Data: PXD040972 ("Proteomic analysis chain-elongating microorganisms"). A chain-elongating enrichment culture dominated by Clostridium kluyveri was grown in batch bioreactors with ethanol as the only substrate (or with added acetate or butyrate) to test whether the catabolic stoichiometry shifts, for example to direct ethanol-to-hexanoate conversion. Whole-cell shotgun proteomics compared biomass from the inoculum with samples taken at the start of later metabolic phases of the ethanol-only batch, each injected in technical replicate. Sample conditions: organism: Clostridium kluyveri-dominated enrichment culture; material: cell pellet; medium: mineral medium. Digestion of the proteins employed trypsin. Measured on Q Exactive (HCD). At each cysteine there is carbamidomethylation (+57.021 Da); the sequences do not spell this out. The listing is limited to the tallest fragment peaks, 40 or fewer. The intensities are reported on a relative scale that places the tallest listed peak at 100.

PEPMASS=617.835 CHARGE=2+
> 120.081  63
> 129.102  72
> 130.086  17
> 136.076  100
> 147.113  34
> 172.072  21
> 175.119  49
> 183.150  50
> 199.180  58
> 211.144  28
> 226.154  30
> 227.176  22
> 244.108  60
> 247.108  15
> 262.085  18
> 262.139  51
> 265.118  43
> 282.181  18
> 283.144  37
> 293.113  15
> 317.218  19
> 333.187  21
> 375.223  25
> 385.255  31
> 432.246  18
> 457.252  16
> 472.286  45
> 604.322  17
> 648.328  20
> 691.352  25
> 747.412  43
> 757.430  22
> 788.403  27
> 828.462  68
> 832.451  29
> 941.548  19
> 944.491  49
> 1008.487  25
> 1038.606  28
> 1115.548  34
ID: ILNM(ox)QFSPIR [almost certain]
Mods: oxidation on M4 | Molecular formula: C55H91N15O15S | Calculated monoisotopic mass: 1233.6540 Da | Explained intensity: 28% | Bonds covered: 5 of 9
Fragment ions: immonium F at 120.081, y1 at 175.119, a2 at 199.180, b2 at 227.176, y3 at 385.255, y4 at 472.286, y6 at 747.412, y8-64 at 944.491, y8 at 1008.487